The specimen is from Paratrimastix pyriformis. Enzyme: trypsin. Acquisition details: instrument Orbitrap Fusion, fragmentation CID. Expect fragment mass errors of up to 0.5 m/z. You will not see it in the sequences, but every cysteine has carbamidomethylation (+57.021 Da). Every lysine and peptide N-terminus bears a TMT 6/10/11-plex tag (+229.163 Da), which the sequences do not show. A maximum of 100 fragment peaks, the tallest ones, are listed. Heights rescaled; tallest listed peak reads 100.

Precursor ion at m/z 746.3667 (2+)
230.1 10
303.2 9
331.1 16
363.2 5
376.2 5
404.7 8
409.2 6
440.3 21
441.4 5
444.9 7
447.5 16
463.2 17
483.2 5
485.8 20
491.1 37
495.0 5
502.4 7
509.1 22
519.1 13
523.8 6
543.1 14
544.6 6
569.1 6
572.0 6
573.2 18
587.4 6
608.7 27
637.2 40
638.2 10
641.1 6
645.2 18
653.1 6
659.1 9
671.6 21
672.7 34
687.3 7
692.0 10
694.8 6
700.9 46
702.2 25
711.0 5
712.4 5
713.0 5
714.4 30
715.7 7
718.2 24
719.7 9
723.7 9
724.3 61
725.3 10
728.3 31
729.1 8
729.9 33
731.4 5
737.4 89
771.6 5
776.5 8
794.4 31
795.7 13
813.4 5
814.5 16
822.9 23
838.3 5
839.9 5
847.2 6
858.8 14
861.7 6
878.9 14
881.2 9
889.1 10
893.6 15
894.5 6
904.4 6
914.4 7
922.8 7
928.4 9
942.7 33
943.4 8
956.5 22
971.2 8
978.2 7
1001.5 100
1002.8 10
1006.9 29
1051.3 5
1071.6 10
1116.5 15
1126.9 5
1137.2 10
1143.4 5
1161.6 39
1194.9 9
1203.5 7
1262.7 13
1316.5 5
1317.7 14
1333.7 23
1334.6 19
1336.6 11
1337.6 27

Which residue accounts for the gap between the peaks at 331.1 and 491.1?
The gap equals 160.0 and corresponds to cysteine (C) with carbamidomethylation, which has a residue mass of 160.0.

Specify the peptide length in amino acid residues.
Peptide length = 11 residues.

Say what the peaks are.
a1 = 303.2 | b1 = 331.1 | y3 = 376.2 | a2 = 463.2 | b2 = 491.1 | y4-NH3 = 519.1 | b4 = 645.2 | prec-H2O++ = 737.4 | y8 = 904.4 | b7 = 956.5 | y9 = 1001.5 | b8 = 1116.5 | y10-H2O = 1143.4 | y10 = 1161.6 | b9 = 1203.5 | b10 = 1317.7

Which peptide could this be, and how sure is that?
TCPGTPICSNR
Confidence: 99%
Close rivals: none